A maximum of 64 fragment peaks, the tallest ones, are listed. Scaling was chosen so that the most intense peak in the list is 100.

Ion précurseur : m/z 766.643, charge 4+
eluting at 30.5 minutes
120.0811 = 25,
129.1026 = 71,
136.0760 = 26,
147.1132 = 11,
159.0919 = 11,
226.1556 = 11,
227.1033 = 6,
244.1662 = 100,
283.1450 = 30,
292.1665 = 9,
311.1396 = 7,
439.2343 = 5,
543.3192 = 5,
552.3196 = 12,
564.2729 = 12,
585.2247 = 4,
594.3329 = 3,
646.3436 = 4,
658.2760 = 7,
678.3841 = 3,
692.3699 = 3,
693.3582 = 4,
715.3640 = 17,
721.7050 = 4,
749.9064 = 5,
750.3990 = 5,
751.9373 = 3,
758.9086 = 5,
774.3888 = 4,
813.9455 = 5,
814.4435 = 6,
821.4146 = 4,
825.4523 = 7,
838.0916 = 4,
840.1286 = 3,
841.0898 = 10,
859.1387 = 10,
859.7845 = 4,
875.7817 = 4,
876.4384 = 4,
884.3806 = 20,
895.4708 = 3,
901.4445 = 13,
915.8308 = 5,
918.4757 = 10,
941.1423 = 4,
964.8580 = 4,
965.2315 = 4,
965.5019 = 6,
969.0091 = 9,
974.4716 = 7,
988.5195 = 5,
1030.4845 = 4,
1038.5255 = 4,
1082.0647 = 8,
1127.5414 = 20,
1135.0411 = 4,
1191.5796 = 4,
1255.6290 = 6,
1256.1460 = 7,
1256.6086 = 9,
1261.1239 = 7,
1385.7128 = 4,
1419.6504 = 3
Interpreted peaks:
  147.11 y1
  244.17 y2
  543.32 y5
  715.36 y7
  901.44 y8
  1030.48 y9
  1127.54 y10
  564.27 y10²⁺
  1419.65 y12
  974.47 y17²⁺
  1038.53 y18²⁺
  1256.61 y22²⁺
  838.09 y22³⁺
  875.78 y23³⁺
  918.48 y24³⁺
  311.14 b2
  439.23 b3
  552.32 b4
  825.45 b7
  988.52 b8
  594.33 b10²⁺
  758.91 b13²⁺
  969.01 b16²⁺
  646.34 b16³⁺
  1082.06 b18²⁺
  721.71 b18³⁺
  1261.12 b21²⁺
  841.09 b21³⁺
  129.10 y1-H2O
  226.16 y2-H2O
  1385.71 b12-H2O
  693.36 b12-H2O²⁺
  749.91 b13-H2O²⁺
  750.40 b13-NH3²⁺
  813.95 b14-H2O²⁺
  814.44 b14-NH3²⁺
  895.47 b15-H2O²⁺
  283.15 a2
  227.10 EP internal
  292.17 YK internal
  120.08 F immonium
  136.08 Y immonium
  159.09 W immonium
Possible sequences: {"FYKISSVYKADTIKYEPEWGDLADPK": "99%"}
Modified residues: none
Chemical formula: C144H211N31O43
Theoretical neutral mass: 3062.5277 Da
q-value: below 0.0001
Order not shown by the fragments: F1-Y2, S5-V7, D11-I13, Y15-E16, G20-D21, L22-D24

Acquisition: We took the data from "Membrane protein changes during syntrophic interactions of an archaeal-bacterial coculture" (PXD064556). Organisms in this study: Nitratidesulfovibrio vulgaris str. Hildenborough and Methanococcus maripaludis S2. The sample: treatment: monoculture; material: whole cells; medium: CCMA medium, anaerobic, 37 °C; time: stationary phase. Enzymatic digestion was performed using trypsin. Run on Orbitrap Exploris 480, fragmented with HCD.